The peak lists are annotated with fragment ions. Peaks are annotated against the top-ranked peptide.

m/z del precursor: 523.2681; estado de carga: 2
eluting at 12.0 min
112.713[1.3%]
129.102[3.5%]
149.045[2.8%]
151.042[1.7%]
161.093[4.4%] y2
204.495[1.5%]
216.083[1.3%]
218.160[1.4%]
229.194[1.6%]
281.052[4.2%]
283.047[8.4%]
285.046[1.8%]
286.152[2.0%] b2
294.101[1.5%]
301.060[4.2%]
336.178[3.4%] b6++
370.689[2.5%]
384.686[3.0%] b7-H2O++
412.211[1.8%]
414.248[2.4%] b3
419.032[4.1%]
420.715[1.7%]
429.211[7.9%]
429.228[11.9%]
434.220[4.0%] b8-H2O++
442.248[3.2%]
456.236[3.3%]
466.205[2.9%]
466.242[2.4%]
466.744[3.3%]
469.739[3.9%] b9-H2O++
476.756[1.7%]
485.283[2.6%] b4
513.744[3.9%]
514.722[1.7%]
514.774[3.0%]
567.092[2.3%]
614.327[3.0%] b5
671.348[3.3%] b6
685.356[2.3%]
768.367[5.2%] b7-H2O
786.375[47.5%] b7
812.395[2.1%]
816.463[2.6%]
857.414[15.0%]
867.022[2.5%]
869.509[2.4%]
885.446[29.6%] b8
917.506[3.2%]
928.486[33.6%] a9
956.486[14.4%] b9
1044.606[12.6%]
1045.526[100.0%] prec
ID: REKAEGDVAA (confidence 0.99)
Formula: C42H72N14O17
Calculated monoisotopic mass: 1044.5200 Da
Share of listed intensity explained: 66%
Neutral mass: 1044.522 Da

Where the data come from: The sample was sourced from Homo sapiens. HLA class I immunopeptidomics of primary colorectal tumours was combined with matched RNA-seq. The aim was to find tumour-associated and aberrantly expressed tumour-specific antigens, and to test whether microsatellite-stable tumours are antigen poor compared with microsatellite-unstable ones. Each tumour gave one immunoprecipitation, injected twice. The sample: material: primary tumor tissue (large intestine); clinical group: colorectal adenocarcinoma; extract: HLA class I peptides (W6/32 immunoprecipitation). The peptides were not produced by a protease digestion step. Instrument for these spectra: Orbitrap Ascend.